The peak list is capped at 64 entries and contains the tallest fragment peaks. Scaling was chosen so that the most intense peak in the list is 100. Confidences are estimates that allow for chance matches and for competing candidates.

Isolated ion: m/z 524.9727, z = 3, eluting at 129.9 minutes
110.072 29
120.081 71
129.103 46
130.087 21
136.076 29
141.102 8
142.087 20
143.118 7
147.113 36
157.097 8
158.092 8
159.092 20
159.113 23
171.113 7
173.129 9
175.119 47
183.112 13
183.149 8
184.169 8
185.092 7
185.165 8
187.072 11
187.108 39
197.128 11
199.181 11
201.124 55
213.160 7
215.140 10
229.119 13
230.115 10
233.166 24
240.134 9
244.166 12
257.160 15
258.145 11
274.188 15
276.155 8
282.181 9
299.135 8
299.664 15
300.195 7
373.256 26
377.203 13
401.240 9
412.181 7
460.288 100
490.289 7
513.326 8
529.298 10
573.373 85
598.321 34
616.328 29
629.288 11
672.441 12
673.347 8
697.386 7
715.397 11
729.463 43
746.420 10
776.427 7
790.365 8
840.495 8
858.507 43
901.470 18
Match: K(+58.01)ITQSVEGVLSVVR, 0.70; another sequence or form, 0.30
Measured neutral mass: 1571.896 Da
Interpreted peaks:
- 175.119: y1
- 274.188: y2
- 373.256: y3
- 460.288: y4
- 573.373: y5
- 672.441: y6
- 729.463: y7
- 858.507: y8
- 300.195: b2
- 401.240: b3
- 201.124: b3++
- 529.298: b4
- 616.328: b5
- 715.397: b6
- 901.470: b8
- 158.092: y1-NH3
- 257.160: y2-NH3
- 840.495: y8-H2O
- 282.181: b2-H2O
- 142.087: b2-NH3++
- 598.321: b5-H2O
- 299.664: b5-H2O++
- 697.386: b6-H2O
- 159.113: a1
- 129.103: internal GV-CO
- 157.097: internal GV
- 185.165: internal VL-CO
- 187.072: internal EG
- 187.108: internal SV
- 197.128: internal IT-H2O
- 213.160: internal VL
- 215.140: internal IT
- 229.119: internal VE
- 230.115: internal TQ

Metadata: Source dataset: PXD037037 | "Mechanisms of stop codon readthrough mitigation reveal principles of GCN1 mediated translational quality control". Organisms in this study: Caenorhabditis elegans and Homo sapiens. Proteolytic enzyme: trypsin. Spectra were acquired by HCD fragmentation; the instrument was Q Exactive HF.